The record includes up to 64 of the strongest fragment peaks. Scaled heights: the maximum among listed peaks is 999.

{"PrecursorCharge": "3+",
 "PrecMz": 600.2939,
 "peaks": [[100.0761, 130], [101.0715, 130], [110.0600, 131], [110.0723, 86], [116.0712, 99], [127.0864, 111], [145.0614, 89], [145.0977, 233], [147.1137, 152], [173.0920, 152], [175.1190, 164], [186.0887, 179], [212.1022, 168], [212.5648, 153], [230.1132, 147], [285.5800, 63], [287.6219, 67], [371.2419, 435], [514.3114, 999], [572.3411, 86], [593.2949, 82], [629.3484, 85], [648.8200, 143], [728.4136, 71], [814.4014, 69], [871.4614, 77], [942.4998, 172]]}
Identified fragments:
  175.1190 y1
  514.3114 y4
  728.4136 y6
  871.4614 y7
  942.4998 y8
  593.2949 y10^2
  173.0920 b2
  230.1132 b3
  648.8200 y11-17^2
  212.1022 b3-18
  145.0977 a2
  186.0887 int. GQ
  101.0715 Q immonium
ID: ATGAGQQDQAE[Methyl]VDPNKR, probability 80%; ATGAGQQDQAEVD[Methyl]PNKR, probability 5%
Same sequence; the site is what is uncertain.
Taxon: Bacillus subtilis; Neutral mass: 1797.860 Da

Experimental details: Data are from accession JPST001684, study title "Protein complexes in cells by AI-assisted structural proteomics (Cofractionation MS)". Sample species: Bacillus subtilis subsp. subtilis str. 168. Experimental condition: strain: 168. The peptides come from proteins digested with trypsin. Recorded on Q Exactive.